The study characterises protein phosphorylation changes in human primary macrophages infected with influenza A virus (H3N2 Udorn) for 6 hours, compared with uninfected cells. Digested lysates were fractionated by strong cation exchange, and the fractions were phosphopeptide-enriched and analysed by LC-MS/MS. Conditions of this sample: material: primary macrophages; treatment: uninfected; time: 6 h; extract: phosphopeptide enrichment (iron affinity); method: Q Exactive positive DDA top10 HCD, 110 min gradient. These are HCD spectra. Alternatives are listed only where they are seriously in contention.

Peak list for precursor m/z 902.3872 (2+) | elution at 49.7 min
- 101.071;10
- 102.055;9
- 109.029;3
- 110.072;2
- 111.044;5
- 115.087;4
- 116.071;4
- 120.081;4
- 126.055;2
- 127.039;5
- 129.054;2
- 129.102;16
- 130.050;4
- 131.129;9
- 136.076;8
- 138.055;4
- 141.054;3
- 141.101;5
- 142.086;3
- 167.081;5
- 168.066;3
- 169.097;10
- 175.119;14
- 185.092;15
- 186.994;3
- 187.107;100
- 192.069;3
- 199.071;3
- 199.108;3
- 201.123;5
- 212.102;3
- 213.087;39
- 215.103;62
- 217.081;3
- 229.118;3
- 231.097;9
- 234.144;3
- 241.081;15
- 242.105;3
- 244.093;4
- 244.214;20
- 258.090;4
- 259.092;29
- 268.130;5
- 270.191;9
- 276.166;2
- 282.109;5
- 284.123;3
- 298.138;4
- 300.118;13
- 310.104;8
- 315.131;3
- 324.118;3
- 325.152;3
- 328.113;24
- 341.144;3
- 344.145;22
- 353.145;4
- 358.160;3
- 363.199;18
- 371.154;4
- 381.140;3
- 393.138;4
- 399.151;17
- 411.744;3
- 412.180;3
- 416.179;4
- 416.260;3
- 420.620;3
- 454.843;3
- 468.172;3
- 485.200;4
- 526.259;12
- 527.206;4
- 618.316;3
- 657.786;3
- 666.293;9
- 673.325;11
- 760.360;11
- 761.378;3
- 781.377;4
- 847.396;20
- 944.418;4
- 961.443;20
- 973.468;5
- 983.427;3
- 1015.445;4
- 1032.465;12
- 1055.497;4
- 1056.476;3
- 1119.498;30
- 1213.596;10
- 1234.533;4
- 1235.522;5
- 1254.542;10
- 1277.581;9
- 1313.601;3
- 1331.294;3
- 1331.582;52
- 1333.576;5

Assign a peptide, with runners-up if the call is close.
- DVEEPDSANSSFYSTR (firm)

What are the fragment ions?
a2	187.11
b2	215.10
y12	1331.58
internal PD	213.09
y10	1119.50
internal EE	259.09
b3	344.15
y7	847.40
y8	961.44
y3	363.20
internal PD-28	185.09
internal EE-18	241.08
y1	175.12
internal PDS	300.12
y4	526.26
y9	1032.47
y5	673.33
y6	760.36
y12^2+	666.29
immonium E	102.06
internal EE-28	231.10
immonium Y	136.08
internal VE-28	201.12
internal PDS-18	282.11
y11	1234.53
y8-17	944.42
internal PDSA	371.15
immonium F	120.08
internal SSFY	485.20
y9-17	1015.45
internal VE	229.12
internal VEE	358.16
y12-17^2+	657.79
y2	276.17

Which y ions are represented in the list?
y1, y2, y3, y4, y5, y6, y7, y8, y9, y10, y11 and y12.

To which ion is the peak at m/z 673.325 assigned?
m/z 673.325 corresponds to y5, i.e. the last 5 residues (FYSTR), charge 1+.